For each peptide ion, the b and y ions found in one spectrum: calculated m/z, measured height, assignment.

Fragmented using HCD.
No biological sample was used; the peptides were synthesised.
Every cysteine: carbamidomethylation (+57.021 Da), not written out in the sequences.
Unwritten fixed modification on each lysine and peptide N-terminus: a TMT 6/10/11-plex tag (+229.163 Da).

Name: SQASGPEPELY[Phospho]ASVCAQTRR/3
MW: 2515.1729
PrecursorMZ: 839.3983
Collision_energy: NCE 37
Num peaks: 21
175.119 38 y1
316.185 8 y5²⁺
317.202 12 b1
396.201 25 y6²⁺
432.268 6 y3
445.261 21 b2
445.735 16 y7²⁺
489.251 30 y8²⁺
516.298 22 b3
524.769 28 y9²⁺
603.330 32 b4
631.363 5 y5
660.351 66 b5
702.826 16 y11²⁺
757.404 8 b6
791.394 10 y6
815.874 38 y13²⁺
886.447 100 b7
1000.948 6 y17²⁺
1112.542 25 b9
1225.626 8 b10

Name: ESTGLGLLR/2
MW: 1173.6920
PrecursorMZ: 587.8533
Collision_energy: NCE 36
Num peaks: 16
175.119 100 y1
288.203 7 y2
359.213 35 b1
401.287 3 y3
446.245 12 b2
458.309 7 y4
547.292 9 b3
571.393 4 y5
604.314 42 b4
628.414 11 y6
717.398 21 b5
729.462 9 y7
774.419 97 b6
816.494 36 y8
887.504 44 b7
1000.588 16 b8

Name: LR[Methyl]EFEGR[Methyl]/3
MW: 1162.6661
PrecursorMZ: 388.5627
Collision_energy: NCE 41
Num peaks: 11
189.135 70 y1
246.156 100 y2
257.189 9 b2²⁺
321.710 12 b3²⁺
343.254 42 b1
375.199 55 y3
395.245 4 b4²⁺
411.217 9 y6²⁺
459.766 6 b5²⁺
522.267 49 y4
651.310 41 y5

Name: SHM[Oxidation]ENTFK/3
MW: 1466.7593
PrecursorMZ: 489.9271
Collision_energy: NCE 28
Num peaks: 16
227.634 15 b2²⁺
301.152 51 b3²⁺
317.202 7 b1
365.673 57 b4²⁺
376.276 72 y1
422.695 70 b5²⁺
454.261 62 b2
473.219 34 b6²⁺
507.760 6 y6²⁺
523.344 100 y2
601.297 4 b3
624.392 53 y3
730.339 5 b4
738.435 39 y4
844.382 5 b5
867.477 15 y5

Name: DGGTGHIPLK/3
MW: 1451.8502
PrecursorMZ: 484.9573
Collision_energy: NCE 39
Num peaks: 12
293.710 16 y3²⁺
345.197 4 b1
376.276 61 y1
377.688 47 b6²⁺
402.219 1 b2
459.240 4 b3
489.360 25 y2
560.288 13 b4
586.413 93 y3
617.309 100 b5
699.497 3 y4
754.368 16 b6

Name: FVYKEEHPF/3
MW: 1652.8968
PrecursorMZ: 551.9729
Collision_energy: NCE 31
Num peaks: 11
263.139 93 y2
377.239 2 b1
400.198 1 y3
476.307 2 b2
498.818 4 b4²⁺
529.241 2 y4
563.339 18 b5²⁺
627.860 58 b6²⁺
639.340 1 y8²⁺
696.390 100 b7²⁺
1254.714 1 b6

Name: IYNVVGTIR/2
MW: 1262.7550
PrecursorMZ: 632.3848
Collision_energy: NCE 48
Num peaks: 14
175.119 76 y1
288.203 11 y2
343.254 54 b1
389.251 4 y3
446.272 8 y4
506.318 36 b2
620.361 100 b3
644.409 5 y6
719.429 43 b4
758.452 7 y7
818.497 8 b5
875.519 9 b6
921.515 14 y8
976.567 2 b7

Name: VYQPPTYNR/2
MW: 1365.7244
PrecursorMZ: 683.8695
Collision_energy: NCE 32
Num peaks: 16
175.119 25 y1
289.162 4 y2
329.239 54 b1
374.193 2 y6²⁺
452.225 2 y3
492.302 35 b2
553.273 2 y4
620.361 100 b3
650.326 8 y5
717.413 4 b4
747.378 78 y6
875.437 17 y7
915.514 13 b6
1038.500 66 y8
1078.577 6 b7
1192.620 12 b8

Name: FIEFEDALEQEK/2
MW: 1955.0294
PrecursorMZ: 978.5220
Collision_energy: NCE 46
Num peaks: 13
376.276 25 y1
377.239 100 b1
490.323 30 b2
505.318 10 y2
619.365 38 b3
633.377 6 y3
762.419 4 y4
766.434 7 b4
875.504 1 y5
895.476 5 b5
946.541 2 y6
1010.503 22 b6
1081.540 5 b7

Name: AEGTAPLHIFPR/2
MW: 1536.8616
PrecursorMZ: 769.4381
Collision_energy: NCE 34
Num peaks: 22
175.119 34 y1
272.172 26 y2
301.207 33 b1
419.240 21 y3
430.250 39 b2
487.271 11 b3
503.780 100 b8²⁺
532.324 10 y4
560.322 39 b9²⁺
588.319 20 b4
633.856 22 b10²⁺
659.356 43 b5
669.383 11 y5
869.493 59 b7
879.520 32 y7
950.557 11 y8
1006.552 27 b8
1051.605 10 y9
1108.626 38 y10
1119.636 13 b9
1237.669 41 y11
1266.704 14 b10

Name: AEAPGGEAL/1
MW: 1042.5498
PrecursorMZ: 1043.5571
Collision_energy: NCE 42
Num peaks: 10
132.102 2 y1
203.139 3 y2
301.207 48 b1
430.250 100 b2
501.287 17 b3
543.277 3 y6
598.340 2 b4
655.361 2 b5
712.383 2 b6
841.425 1 b7

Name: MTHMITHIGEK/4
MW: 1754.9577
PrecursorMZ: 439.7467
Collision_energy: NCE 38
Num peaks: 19
300.162 34 b3²⁺
361.211 17 b1
365.683 23 b4²⁺
376.276 48 y1
406.745 6 y5²⁺
422.225 6 b5²⁺
457.269 2 y6²⁺
462.258 30 b2
472.748 6 b6²⁺
505.318 15 y2
562.340 100 y3
579.331 2 y8²⁺
599.317 38 b3
675.424 20 y4
730.358 16 b4
812.483 2 y5
843.442 9 b5
913.530 2 y6
944.490 4 b6

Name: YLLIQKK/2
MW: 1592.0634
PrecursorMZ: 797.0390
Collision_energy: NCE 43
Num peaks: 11
376.276 38 y1
393.234 100 b1
506.318 89 b2
619.402 82 b3
732.486 25 b4
733.534 23 y2
860.544 13 b5
861.592 26 y3
974.676 12 y4
1087.760 15 y5
1200.844 4 y6